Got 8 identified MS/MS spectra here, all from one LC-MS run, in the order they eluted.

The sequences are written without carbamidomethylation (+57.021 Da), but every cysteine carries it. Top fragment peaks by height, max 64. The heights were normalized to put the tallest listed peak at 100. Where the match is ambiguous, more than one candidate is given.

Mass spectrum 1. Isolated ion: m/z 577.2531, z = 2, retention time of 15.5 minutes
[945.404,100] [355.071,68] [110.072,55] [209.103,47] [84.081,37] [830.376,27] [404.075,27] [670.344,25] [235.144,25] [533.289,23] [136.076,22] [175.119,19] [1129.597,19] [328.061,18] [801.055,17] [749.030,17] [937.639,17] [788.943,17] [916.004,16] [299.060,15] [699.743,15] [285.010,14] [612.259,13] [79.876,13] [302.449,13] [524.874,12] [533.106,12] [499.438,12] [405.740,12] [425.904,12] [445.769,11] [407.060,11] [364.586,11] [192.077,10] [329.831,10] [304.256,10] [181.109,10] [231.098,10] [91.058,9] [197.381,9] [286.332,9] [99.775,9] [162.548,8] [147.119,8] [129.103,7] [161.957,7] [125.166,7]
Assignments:
- y1 +R, 175.12
- y4 +VVC, 533.29
- y5 +H, 670.34
- y6 +C, 830.38
- y7 +D, 945.40
- b2 +AH, 209.10
- a2, 181.11
- immonium H, 110.07
Putative peptide: AHDCHVVCR, almost certain, 99%
Chemical formula: C45H72N18O14S2
Calculated mass: 1152.4917 Da
Precursor error: -0.0 ppm
Backbone bonds with an ion: 5 of 8
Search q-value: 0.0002
Precursor neutral mass: 1152.492 Da

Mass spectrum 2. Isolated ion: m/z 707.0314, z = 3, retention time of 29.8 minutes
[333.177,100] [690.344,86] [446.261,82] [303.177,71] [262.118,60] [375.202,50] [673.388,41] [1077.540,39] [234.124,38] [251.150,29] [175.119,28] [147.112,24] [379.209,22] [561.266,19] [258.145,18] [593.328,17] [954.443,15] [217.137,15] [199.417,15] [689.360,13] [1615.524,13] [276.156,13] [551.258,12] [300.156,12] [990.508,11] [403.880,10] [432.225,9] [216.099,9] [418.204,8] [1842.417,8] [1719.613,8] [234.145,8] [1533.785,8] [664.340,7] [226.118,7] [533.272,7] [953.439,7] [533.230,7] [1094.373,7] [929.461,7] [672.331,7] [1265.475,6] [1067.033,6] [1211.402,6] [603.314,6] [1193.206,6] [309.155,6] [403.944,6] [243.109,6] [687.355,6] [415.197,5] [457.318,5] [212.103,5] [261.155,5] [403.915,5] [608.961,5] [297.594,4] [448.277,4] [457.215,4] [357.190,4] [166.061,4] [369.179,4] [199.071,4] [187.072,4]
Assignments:
- y1 +K, 147.11
- y2 +S, 234.15
- y4 +TI, 448.28
- y6 +PQ, 673.39
- y9 +STE, 990.51
- y10 +S, 1077.54
- b2 +LH, 251.15
- b3 +Q, 379.21
- b6 +PPN, 687.36
- b8 +QN, 929.46
Putative peptide: LHQPPNQNISSTEPQTISK, almost certain, 99%
Chemical formula: C90H147N27O32
Calculated mass: 2118.0705 Da
Precursor error: +0.9 ppm
Backbone bonds with an ion: 10 of 18
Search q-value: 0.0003
Precursor neutral mass: 2118.072 Da

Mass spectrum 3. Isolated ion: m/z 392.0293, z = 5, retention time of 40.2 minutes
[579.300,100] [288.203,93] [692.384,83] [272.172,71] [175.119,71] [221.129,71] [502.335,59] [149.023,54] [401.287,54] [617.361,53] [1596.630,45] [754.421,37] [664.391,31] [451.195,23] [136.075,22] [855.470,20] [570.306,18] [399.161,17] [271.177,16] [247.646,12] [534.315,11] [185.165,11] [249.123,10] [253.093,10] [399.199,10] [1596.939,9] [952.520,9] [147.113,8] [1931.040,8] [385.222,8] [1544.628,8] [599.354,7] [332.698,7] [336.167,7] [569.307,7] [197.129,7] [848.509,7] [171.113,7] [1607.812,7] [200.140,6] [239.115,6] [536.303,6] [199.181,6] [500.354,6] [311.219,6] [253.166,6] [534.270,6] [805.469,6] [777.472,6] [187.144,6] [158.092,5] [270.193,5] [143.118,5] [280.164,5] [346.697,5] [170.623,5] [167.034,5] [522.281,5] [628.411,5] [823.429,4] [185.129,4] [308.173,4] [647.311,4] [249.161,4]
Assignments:
- y1 +R, 175.12
- y2 +I, 288.20
- y3 +I, 401.29
- y4 +T, 502.34
- y5 +D, 617.36
- y6 +H, 754.42
- y7 +T, 855.47
- y8 +P, 952.52
- b2 +LR, 270.19
- b3 +D, 385.22
- b4 +H, 522.28
- b5 +G, 579.30
- b6 +L, 692.38
- b6^2, 346.70
- b7 +L, 805.47
- y1-17, 158.09
- y2-17, 271.18
- y5-18, 599.35
- b2-17, 253.17
- a6, 664.39
- a7, 777.47
- internal GL-28, 143.12
- internal GL, 171.11
- internal LA, 185.13
- internal AK, 200.14
- internal TH, 239.12
- internal DH, 253.09
- internal HGL, 308.17
- internal PTH, 336.17
- internal PTHD, 451.20
Putative peptide: LRDHGLLAKPTHDTIIR, almost certain, 99%
Chemical formula: C86H146N28O24
Calculated mass: 1955.1065 Da
Precursor error: +1.9 ppm
Backbone bonds with an ion: 14 of 16
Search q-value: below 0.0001
Precursor neutral mass: 1955.110 Da

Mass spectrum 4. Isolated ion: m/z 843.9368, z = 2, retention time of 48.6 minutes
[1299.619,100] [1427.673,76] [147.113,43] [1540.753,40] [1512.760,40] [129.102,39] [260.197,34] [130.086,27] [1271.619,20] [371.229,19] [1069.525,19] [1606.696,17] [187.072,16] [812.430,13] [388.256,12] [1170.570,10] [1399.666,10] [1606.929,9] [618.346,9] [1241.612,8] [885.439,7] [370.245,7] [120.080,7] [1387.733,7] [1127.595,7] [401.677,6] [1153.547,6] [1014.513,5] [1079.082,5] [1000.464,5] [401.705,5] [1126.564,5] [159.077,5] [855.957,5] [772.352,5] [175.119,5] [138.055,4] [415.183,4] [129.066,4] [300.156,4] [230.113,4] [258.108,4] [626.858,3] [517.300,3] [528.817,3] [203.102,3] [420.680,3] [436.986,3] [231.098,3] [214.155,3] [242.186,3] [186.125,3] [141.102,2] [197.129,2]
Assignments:
- y1 +K, 147.11
- y2 +L, 260.20
- y3 +Q, 388.26
- y4 +E, 517.30
- y5 +T, 618.35
- y11, 1387.73
- b2 +GE, 187.07
- b3 +L, 300.16
- b4 +D, 415.18
- b7 +QLR, 812.43
- b9 +QE, 1069.53
- b10 +T, 1170.57
- b11 +E, 1299.62
- b12 +Q, 1427.67
- b13 +L, 1540.75
- y1-18, 129.10
- y1-17, 130.09
- y2-18, 242.19
- y3-18, 370.25
- y3-17, 371.23
- y8-17, 1014.51
- y9-17, 1127.60
- b10-17, 1153.55
- a2, 159.08
- a11, 1271.62
- a13, 1512.76
- internal ET-28, 203.10
- internal QE-28, 230.11
- internal ET, 231.10
- internal QE, 258.11
Putative peptide: GELDQLRQETEQLK, almost certain, 99%
Chemical formula: C70H119N21O27
Calculated mass: 1685.8584 Da
Precursor error: +0.4 ppm
Backbone bonds with an ion: 9 of 13
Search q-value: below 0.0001
Source protein: Guanine nucleotide-binding protein subunit beta (G4VA12)
Residues: 2-15
Precursor neutral mass: 1685.859 Da

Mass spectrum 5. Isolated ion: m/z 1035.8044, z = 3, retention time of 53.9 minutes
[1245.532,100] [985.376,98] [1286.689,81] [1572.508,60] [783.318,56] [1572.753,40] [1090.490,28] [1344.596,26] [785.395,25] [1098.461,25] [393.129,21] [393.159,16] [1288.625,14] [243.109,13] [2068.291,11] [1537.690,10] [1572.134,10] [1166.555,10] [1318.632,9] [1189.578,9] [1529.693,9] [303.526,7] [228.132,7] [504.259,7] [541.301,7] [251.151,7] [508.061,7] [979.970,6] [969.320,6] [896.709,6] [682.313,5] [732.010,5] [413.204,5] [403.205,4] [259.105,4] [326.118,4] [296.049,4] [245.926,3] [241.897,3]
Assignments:
- y3 +NNR, 403.21
- y6 +GYC, 783.32
- y8 +SD, 985.38
- y9 +I, 1098.46
- y10 +F, 1245.53
- y11 +V, 1344.60
- y13 +GQ, 1529.69
- b2 +NQ, 243.11
- b9, 1090.49
- b10 +V, 1189.58
- b11 +V, 1288.63
- internal QV, 228.13
- internal SNG, 259.11
- internal PTDV, 413.20
Putative peptide: NQFCKPTDVVVSSNGQVFISDGYCNNR, highly likely, 90%
Chemical formula: C131H201N39O45S2
Calculated mass: 3104.4080 Da
Precursor error: -5.4 ppm
Backbone bonds with an ion: 11 of 26
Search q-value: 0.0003
Source protein: peptidylamidoglycolate lyase (C0L926)
Residues: 179-205
Precursor neutral mass: 3104.391 Da

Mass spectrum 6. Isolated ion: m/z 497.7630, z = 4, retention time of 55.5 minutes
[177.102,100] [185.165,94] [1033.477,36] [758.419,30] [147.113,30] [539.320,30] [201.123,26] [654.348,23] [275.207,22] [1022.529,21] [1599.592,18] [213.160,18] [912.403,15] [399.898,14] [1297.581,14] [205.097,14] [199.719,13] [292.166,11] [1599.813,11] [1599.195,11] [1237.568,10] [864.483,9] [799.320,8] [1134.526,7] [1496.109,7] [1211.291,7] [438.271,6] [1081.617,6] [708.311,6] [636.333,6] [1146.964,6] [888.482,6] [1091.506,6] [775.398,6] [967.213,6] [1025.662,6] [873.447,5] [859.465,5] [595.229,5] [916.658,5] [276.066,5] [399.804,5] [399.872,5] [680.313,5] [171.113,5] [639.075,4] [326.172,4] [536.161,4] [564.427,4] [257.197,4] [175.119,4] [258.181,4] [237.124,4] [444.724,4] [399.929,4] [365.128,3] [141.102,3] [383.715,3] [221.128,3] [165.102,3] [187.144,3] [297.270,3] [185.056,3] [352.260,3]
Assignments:
- y1 +K, 147.11
- y2 +K, 275.21
- y3 +Y, 438.27
- y4 +T, 539.32
- y5 +D, 654.35
- y7 +PL, 864.48
- y14^4, 444.72
- b2 +VL, 213.16
- y2-18, 257.20
- y2-17, 258.18
- y5-18, 636.33
- a2, 185.17
- internal PLD, 326.17
- internal GFC, 365.13
- internal CDYR, 595.23
Putative peptide: VLGFCDYRLPLDTYKK, highly likely, 90%
Chemical formula: C92H142N22O25S
Calculated mass: 1987.0237 Da
Precursor error: -0.4 ppm
Backbone bonds with an ion: 7 of 15
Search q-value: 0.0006
Precursor neutral mass: 1987.023 Da

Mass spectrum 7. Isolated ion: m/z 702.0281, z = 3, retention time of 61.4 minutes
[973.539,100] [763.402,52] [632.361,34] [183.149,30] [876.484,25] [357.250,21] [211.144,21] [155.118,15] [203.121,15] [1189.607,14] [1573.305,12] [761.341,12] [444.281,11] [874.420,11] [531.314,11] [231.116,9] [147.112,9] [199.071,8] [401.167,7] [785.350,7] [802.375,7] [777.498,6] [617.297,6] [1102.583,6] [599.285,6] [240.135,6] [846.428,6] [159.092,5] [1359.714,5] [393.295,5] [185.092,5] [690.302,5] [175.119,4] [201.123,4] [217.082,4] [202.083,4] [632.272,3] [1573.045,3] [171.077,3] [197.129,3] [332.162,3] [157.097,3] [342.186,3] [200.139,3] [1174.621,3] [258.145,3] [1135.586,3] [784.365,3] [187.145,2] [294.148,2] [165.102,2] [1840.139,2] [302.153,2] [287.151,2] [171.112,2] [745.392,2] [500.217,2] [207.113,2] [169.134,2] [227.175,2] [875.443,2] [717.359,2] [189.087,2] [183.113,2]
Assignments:
- y1 +K, 147.11
- y3 +PI, 357.25
- y4 +S, 444.28
- y5 +S, 531.31
- y6 +T, 632.36
- y7 +M, 763.40
- y8 +L, 876.48
- y9 +P, 973.54
- y10 +E, 1102.58
- y11 +S, 1189.61
- y13 +GL, 1359.71
- b2 +VM, 231.12
- b3 +A, 302.15
- b6 +ENS, 632.27
- b8 +LG, 802.38
- y7-18, 745.39
- b8-18, 784.37
- b8-17, 785.35
- a2, 203.12
- internal SP-28, 157.10
- internal TS-18, 171.08
- internal LG, 171.11
- internal SL-18, 183.11
- internal PL-28, 183.15
- internal SP, 185.09
- internal TS, 189.09
- internal SE-18, 199.07
- internal SL, 201.12
- internal NS, 202.08
- internal PL, 211.14
- internal SE, 217.08
- internal SLG-18, 240.14
- internal SLG, 258.15
- internal PLM, 342.19
- internal PLMTSS, 617.30
Putative peptide: VMAENSLGLSEPLMTSSPIK, almost certain, 99%
Chemical formula: C90H154N22O31S2
Calculated mass: 2103.0592 Da
Precursor error: +1.6 ppm
Backbone bonds with an ion: 15 of 19
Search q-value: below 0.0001
Precursor neutral mass: 2103.062 Da

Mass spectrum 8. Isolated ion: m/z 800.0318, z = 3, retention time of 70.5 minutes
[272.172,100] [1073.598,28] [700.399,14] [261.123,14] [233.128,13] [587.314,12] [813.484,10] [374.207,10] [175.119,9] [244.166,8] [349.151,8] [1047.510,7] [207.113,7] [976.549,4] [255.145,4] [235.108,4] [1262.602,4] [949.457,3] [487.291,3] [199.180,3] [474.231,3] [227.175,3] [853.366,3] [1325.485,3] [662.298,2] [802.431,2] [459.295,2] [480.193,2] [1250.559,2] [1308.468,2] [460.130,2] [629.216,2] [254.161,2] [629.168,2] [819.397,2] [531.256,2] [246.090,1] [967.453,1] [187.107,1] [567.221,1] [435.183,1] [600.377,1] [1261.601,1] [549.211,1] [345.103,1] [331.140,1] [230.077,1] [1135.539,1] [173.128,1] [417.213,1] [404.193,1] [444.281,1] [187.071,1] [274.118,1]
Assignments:
- y1 +R, 175.12
- y2 +P, 272.17
- y4 +SD, 474.23
- y5 +L, 587.31
- y6 +I, 700.40
- y7 +L, 813.48
- y8 +Y, 976.55
- y9 +P, 1073.60
- b2 +SF, 235.11
- b3 +N, 349.15
- b4 +M, 480.19
- b5 +S, 567.22
- b12, 1325.49
- y2-18, 254.16
- y2-17, 255.15
- b3-18, 331.14
- b5-18, 549.21
- b6-18, 662.30
- b12-17, 1308.47
- a2, 207.11
- internal GE, 187.07
- internal LI-28, 199.18
- internal LI, 227.18
- internal DN, 230.08
- internal PY-28, 233.13
- internal NM, 246.09
- internal PY, 261.12
- internal DDN, 345.10
- internal PYL, 374.21
- internal DDND, 460.13
- internal PYLI, 487.29
- internal PYLIL, 600.38
Putative peptide: SFNMSIDDNDGEPYLILSDPR, almost certain, 99%
Chemical formula: C103H156N26O38S
Calculated mass: 2397.0795 Da
Precursor error: -2.5 ppm
Backbone bonds with an ion: 12 of 20
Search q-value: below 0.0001
Precursor neutral mass: 2397.074 Da
Likely also present: KGSINFDGLDVDWDENFSLPK (3+), giving y2 244.17, y4 444.28, b8 819.40, y8 949.46, b10 1047.51, y9 1135.54, b12 1261.60

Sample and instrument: In terms of species, the sample is from Schistosoma mansoni. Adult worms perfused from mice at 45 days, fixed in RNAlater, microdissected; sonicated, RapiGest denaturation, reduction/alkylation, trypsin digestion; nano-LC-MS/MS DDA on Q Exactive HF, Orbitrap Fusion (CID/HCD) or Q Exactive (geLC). Conditions of this sample: material: esophageal fragment; time: adult, 45 days after mouse infection. Peptides were produced with trypsin as the protease.